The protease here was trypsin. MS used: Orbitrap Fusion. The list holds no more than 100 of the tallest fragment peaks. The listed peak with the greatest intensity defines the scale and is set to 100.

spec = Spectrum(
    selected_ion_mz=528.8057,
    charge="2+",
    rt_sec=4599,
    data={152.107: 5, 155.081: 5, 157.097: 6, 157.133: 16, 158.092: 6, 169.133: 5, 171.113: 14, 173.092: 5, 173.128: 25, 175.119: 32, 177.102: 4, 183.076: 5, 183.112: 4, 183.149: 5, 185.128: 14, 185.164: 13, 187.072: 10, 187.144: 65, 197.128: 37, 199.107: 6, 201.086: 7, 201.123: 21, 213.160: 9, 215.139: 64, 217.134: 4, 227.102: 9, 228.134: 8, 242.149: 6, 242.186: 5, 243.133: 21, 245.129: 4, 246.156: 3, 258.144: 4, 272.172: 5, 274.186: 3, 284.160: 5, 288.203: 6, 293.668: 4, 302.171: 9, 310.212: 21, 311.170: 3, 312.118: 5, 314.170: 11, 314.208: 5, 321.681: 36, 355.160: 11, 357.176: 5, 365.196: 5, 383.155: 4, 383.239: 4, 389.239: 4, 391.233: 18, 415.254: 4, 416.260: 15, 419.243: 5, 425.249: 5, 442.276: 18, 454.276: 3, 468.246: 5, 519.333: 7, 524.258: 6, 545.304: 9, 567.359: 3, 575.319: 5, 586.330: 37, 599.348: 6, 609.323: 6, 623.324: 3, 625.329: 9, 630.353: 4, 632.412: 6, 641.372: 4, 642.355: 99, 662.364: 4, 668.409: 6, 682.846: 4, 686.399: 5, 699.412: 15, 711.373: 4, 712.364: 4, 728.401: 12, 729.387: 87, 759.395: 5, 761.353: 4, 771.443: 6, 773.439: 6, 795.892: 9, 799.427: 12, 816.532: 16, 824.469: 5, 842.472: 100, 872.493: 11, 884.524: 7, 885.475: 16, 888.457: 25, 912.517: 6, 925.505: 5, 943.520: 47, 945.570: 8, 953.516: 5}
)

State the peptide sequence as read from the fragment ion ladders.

The precursor ion (m/z 528.8057, charge 2+) has a neutral mass of 1055.597 Da.

y series, read from the C-terminus, starting from water plus a proton (19.018):
y1 175.119: +156.101 = R
y2 288.203: +113.084 = L/I
y3 416.260: +128.057 = Q
y4 545.304: +129.044 = E
y5 642.355: +97.051 = P
y6 729.387: +87.032 = S
y7 842.472: +113.085 = L/I
y8 943.520: +101.048 = T
MH+ - last y ion: 113.08 = L/I

b series from the N-terminal end, starting value H+ (1.007):
b2 215.139: +214.132 = a gap that could be L/I + T
b4 415.254: +200.115 = a gap that could be L/I + S, or T + V

The peptide comes out as ITLSPEQLR, calculated mass 1055.598 Da. Telling L from I takes more than these masses.

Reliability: 99%
Identified fragments: {"158.092": "y(1)-NH3", "173.128": "internal LS-CO", "175.119": "y(1)", "183.112": "internal LS-H2O", "187.144": "a(2)", "197.128": "b(2)-H2O", "199.107": "internal PE-CO", "201.123": "internal LS", "215.139": "b(2)", "227.102": "internal PE", "242.149": "internal QL", "284.160": "internal TLS-H2O", "288.203": "y(2)", "302.171": "internal TLS", "310.212": "b(3)-H2O", "321.681": "y(5) 2+", "355.160": "internal PEQ", "365.196": "y(6) 2+", "415.254": "b(4)", "416.260": "y(3)", "468.246": "internal PEQL", "545.304": "y(4)", "625.329": "y(5)-NH3", "642.355": "y(5)", "711.373": "y(6)-H2O", "712.364": "y(6)-NH3", "729.387": "y(6)", "824.469": "y(7)-H2O", "842.472": "y(7)", "925.505": "y(8)-H2O", "943.520": "y(8)"}